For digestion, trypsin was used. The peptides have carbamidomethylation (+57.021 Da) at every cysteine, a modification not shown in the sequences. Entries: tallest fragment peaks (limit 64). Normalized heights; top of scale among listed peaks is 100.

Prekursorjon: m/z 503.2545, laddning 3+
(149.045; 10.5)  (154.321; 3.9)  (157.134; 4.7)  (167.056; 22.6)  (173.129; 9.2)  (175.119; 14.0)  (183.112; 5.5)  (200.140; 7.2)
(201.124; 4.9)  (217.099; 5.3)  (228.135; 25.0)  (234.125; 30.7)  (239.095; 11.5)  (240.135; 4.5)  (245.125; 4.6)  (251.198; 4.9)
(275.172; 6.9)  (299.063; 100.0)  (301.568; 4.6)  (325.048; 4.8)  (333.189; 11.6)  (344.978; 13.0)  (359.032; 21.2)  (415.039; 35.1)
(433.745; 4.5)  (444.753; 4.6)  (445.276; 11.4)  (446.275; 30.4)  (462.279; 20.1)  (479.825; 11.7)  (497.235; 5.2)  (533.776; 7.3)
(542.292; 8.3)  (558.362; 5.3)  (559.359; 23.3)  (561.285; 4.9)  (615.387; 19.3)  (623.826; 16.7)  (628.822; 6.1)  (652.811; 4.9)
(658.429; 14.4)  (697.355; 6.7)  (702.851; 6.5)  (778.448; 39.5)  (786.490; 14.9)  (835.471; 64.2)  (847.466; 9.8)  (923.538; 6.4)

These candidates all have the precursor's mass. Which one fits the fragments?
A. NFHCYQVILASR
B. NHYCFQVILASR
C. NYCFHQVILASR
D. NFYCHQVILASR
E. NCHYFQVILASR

D, sequence NFYCHQVILASR.

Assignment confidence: 0.99
Peak annotations: 175.119 y1 | 234.125 a2 | 245.125 y2-NH3 | 333.189 y3 | 446.275 y4 | 462.279 y8 2+ | 533.776 y9-NH3 2+ | 542.292 y9 2+ | 559.359 y5 | 623.826 y10 2+ | 658.429 y6 | 697.355 y11 2+ | 786.490 y7 | 923.538 y8